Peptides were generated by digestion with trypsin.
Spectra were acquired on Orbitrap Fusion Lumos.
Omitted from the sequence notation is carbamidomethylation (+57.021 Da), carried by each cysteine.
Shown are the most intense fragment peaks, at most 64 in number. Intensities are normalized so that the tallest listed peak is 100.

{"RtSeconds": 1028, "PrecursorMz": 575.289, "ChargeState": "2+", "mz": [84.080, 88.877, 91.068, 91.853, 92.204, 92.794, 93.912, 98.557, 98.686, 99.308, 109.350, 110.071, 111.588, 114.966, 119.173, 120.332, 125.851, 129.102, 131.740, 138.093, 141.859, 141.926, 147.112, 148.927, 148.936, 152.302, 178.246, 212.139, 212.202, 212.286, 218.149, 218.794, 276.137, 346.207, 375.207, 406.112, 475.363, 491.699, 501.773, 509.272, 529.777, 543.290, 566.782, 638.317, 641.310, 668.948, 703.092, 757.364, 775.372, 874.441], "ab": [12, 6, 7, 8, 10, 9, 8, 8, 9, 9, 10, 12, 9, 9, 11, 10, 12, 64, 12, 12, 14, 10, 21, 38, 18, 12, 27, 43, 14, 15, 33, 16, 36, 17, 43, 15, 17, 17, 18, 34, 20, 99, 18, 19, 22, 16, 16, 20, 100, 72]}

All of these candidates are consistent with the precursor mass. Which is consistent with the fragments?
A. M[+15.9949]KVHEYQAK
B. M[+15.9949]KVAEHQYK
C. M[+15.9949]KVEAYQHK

Answer A: M[+15.9949]KVHEYQAK. b and y ions matched in the spectrum: 11 for A, 6 for B and 6 for C.

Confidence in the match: near certain
Assignments: 147.11 [y1], 218.15 [y2], 346.21 [y3], 509.27 [y4], 638.32 [y5], 775.37 [y6], 874.44 [y7], 501.77 [y8(2+)], 276.14 [b2], 375.21 [b3], 641.31 [b5], 129.10 [y1-18], 757.36 [y6-18], 212.14 [b2-64], 543.29 [prec-64(2+)], 566.78 [prec-17(2+)], 84.08 [K-17 immonium], 110.07 [H immonium]